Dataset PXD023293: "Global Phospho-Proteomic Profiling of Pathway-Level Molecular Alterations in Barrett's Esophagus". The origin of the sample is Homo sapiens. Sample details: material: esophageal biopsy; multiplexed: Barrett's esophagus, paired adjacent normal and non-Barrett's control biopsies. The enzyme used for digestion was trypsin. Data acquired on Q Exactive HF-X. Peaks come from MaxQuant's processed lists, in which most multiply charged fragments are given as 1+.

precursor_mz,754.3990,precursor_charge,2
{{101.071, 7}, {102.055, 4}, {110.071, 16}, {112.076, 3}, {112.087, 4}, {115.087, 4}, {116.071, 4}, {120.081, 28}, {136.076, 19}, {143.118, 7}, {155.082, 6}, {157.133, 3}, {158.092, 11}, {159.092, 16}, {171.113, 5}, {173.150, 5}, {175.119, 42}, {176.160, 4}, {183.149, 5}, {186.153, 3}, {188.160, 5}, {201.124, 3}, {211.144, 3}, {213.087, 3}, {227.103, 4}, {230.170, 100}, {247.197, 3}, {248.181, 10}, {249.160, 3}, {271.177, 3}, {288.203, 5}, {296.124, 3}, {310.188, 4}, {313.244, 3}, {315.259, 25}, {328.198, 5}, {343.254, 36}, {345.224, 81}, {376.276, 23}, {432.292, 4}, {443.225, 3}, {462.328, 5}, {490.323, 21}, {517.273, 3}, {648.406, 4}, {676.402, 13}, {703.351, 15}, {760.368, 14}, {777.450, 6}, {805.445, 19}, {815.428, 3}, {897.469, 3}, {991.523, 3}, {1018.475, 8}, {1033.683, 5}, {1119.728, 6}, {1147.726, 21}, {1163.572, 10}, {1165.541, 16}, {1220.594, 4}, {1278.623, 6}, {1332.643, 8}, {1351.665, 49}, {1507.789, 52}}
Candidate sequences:
1. [+229.1629]-LFWEWGDGIR [confident, 99%]
Modified residues: a TMT 6/10/11-plex tag on the N-terminus | Precursor error: +0.8 ppm | Intensity explained: 68% | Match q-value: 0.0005 | Neutral mass: 1506.783 Da | Order not shown by the fragments: G6-D7
Peak identities: immonium E at 102.055, immonium R-NH3 at 112.087, immonium F at 120.081, internal-GI-CO at 143.118, y1-NH3+ at 158.092, immonium W at 159.092, internal-GI at 171.113, y1+ at 175.119, cleaved tag at 230.170, y2-NH3+ at 271.177, y2+ at 288.203, a1+ at 315.259, y3-NH3+ at 328.198, b1+ at 343.254, y3+ at 345.224, y4-NH3+ at 443.225, a2+ at 462.328, b2+ at 490.323, y5+ at 517.273, a3+ at 648.406, b3+ at 676.402, y6+ at 703.351, a4+ at 777.450, b4+ at 805.445, b5+ at 991.523, y8+ at 1018.475, b7+ at 1163.572, y9+ at 1165.541, b8+ at 1220.594, precursor+ at 1507.789